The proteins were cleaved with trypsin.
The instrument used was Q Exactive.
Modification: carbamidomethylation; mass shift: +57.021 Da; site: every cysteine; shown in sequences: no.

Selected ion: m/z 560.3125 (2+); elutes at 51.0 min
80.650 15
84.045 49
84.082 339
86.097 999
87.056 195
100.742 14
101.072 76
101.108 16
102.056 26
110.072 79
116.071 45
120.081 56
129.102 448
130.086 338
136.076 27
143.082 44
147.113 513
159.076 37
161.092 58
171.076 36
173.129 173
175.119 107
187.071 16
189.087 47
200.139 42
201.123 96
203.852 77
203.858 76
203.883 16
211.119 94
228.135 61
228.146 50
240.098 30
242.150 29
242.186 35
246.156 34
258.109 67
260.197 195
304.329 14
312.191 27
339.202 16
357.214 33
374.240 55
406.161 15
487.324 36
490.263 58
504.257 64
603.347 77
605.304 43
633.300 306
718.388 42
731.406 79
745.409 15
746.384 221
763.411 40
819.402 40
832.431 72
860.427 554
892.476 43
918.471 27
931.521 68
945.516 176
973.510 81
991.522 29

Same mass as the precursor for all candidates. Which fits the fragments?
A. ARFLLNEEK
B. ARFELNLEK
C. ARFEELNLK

The answer is C. b and y ions matched to peaks: 5 for A, 6 for B and 12 for C.

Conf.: very high
Fragment assignments: 84.045 imm. E-18, 84.082 imm. K-17, 86.097 imm. L/I, 87.056 imm. N, 101.108 imm. K, 102.056 imm. E, 120.081 imm. F, 129.102 y1-18, 130.086 y1-17, 147.113 y1, 200.139 internal LN-28, 211.119 b2-17, 228.135 internal LN, 228.146 b2, 242.186 y2-18, 260.197 y2, 357.214 y3-17, 374.240 y3, 406.161 internal FEE, 487.324 y4, 504.257 b4, 605.304 a5, 633.300 b5, 718.388 a6, 745.409 y6, 746.384 b6, 832.431 a7, 860.427 b7, 892.476 y7, 945.516 a8, 973.510 b8